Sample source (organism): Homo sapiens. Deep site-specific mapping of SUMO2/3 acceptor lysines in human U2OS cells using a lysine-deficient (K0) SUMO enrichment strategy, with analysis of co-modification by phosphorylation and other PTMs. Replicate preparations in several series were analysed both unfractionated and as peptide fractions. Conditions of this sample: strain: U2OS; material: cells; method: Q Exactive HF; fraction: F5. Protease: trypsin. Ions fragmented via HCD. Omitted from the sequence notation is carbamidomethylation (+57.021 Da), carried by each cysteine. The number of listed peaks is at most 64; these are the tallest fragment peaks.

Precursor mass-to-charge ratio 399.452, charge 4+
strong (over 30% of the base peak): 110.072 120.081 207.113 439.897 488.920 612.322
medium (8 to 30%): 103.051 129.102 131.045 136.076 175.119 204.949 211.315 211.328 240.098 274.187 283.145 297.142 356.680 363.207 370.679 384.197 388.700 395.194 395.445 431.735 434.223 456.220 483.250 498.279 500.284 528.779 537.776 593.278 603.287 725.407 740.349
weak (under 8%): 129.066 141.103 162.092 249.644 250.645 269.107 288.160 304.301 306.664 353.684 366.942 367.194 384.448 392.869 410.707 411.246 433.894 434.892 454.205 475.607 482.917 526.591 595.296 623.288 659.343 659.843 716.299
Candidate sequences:
- [Carbamyl]-SFSRPDHLNSHVR, firm, 99%
Mods: carbamylation on the N-terminus
Theoretical neutral mass: 1593.7760 Da
Bonds covered: 10 of 12
Annotated peaks: 175.119 = y1, 274.187 = y2, 411.246 = y3, 498.279 = y4, 249.644 = y4^2, 612.322 = y5, 306.664 = y5^2, 725.407 = y6, 363.207 = y6^2, 431.735 = y7^2, 288.160 = y7^3, 537.776 = y9^2, 659.343 = y11^2, 439.897 = y11^3, 488.920 = y12^3, 366.942 = y12^4, 131.045 = b1, 595.296 = y5-NH3, 716.299 = b6-NH3, 103.051 = a1, 395.194 = p-NH3^4, 456.220 = int. SRPD, 110.072 = immonium H, 120.081 = immonium F, 367.194 = y12^4 13C, 395.445 = p-NH3^4 13C